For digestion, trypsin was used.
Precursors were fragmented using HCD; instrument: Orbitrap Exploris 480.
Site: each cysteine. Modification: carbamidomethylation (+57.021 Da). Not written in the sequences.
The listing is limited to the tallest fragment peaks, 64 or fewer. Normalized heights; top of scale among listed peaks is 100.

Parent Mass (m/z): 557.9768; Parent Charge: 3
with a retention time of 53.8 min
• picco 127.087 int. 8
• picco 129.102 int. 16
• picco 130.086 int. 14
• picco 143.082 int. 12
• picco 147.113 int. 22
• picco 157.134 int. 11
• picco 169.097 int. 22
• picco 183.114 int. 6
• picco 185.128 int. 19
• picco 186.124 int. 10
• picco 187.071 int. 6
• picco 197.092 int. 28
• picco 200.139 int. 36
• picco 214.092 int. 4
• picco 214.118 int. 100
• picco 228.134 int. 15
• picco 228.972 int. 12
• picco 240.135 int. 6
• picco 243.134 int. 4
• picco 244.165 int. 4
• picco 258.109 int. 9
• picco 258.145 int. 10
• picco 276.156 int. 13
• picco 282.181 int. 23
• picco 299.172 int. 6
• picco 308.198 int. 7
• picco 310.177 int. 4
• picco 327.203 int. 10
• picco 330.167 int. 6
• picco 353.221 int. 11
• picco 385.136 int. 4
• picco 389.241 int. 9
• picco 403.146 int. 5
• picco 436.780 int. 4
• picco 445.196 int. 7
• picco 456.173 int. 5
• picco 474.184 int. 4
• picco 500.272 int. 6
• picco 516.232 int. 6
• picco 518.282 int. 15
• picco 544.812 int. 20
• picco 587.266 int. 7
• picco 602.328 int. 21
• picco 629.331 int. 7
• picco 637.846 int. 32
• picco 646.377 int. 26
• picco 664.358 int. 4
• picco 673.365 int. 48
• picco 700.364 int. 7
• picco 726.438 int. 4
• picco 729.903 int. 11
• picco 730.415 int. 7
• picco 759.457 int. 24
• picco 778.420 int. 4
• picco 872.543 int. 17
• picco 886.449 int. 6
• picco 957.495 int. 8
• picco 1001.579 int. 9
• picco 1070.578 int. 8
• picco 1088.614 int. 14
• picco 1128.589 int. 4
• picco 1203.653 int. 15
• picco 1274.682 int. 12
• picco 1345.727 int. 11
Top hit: VNIAADSELIKEIEK
Est. probability: 99%
Other contenders: n/a
Formula: C73H126N18O26
Mass error: -0.3 ppm
Intensity explained: 80%
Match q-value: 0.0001
Measured neutral mass: 1670.909 Da
Order taken from the database: V1-N2
Peaks accounted for:
- y_1-18, 129.102
- y_1-17, 130.086
- int AA, 143.082
- y_1, 147.113
- int IA-28, 157.134
- int IA, 185.128
- a_2, 186.124
- int AD, 187.071
- b_2-17, 197.092
- int NI-28, 200.139
- b_2, 214.118
- int NI, 228.134
- int EL, 243.134
- int AAD, 258.109
- y_2-18, 258.145
- y_2, 276.156
- int NIA, 299.172
- b_3-17, 310.177
- b_3, 327.203
- int SEL, 330.167
- y_3, 389.241
- int ADSE, 403.146
- y_7^2, 436.780
- int DSEL, 445.196
- y_4-18, 500.272
- y_4, 518.282
- y_9^2, 544.812
- y_10^2, 602.328
- y_11-17^2, 629.331
- y_11^2, 637.846
- y_5, 646.377
- y_12-18^2, 664.358
- y_12^2, 673.365
- y_13^2, 729.903
- y_6, 759.457
- y_14-17^2, 778.420
- y_7, 872.543
- y_8, 1001.579
- y_9, 1088.614
- y_10, 1203.653
- y_11, 1274.682
- y_12, 1345.727